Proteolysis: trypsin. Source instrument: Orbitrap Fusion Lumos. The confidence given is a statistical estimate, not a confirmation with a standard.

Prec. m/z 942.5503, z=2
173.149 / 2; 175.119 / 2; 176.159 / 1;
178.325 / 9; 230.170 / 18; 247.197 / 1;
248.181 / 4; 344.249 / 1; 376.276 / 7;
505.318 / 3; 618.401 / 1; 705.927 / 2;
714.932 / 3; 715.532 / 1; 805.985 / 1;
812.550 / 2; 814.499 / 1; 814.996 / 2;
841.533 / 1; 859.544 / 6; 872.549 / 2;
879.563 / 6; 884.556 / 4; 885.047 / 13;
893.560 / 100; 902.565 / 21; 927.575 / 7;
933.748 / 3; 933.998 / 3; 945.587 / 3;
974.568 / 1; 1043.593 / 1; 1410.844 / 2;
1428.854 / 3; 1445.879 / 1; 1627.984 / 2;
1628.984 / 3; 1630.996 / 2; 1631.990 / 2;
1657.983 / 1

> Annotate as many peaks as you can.
  376.28 y1
  505.32 y2
  618.40 y3
  859.54 y5
  974.57 y6
  841.53 y5-H2O
  1043.59 y7-H3PO4
  812.55 b3-H3PO4
  927.58 b4-H3PO4
  1410.84 b8-H3PO4
  705.93 b8-H3PO4^2
  715.53 a2
  893.56 prec-H3PO4^2
  230.17 intact tag

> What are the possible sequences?
[TMT6plex]-RK[TMT6plex]S[Phospho]DQLLEK[TMT6plex] - very strong

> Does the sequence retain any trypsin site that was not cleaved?
The chain stayed uncut after R1 and K2, which makes 2.

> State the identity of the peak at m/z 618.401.
m/z 618.401 is identified as y3, representing the last 3 residues (LEK), charge 1+.